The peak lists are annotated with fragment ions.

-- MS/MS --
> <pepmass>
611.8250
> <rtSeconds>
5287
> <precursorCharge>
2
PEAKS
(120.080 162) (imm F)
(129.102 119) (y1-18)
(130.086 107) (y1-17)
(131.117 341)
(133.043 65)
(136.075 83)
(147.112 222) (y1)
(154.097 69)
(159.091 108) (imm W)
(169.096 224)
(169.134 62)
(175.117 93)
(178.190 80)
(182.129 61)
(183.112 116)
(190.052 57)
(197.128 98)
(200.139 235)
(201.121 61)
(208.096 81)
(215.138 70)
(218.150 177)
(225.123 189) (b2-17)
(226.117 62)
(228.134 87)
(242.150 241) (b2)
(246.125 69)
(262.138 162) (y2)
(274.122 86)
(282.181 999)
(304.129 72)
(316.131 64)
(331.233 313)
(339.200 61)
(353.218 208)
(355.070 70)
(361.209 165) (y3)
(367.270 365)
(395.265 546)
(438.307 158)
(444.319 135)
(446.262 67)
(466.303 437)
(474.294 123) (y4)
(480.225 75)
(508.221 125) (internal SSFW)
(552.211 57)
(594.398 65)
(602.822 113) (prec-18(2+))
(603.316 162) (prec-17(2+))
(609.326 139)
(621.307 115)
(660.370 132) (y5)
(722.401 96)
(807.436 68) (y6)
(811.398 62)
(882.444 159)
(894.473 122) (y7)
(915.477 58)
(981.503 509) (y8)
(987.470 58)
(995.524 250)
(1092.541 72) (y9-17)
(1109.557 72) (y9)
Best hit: LQSSFWIVDK
Estimated probability: 99%
Mods: none
Precursor error: -3.2 ppm
Intensity explained: 30%
Cleavages seen: 9 of 9
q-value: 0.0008
Source protein: Inactive phospholipase D5 (PLD5, Q8N7P1)
Protein positions: 219-228
Organism: Homo sapiens
Stretches of unproven order: none

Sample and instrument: Species of origin: Homo sapiens. The digesting enzyme was trypsin. The mass spectrometer was Orbitrap Fusion Lumos.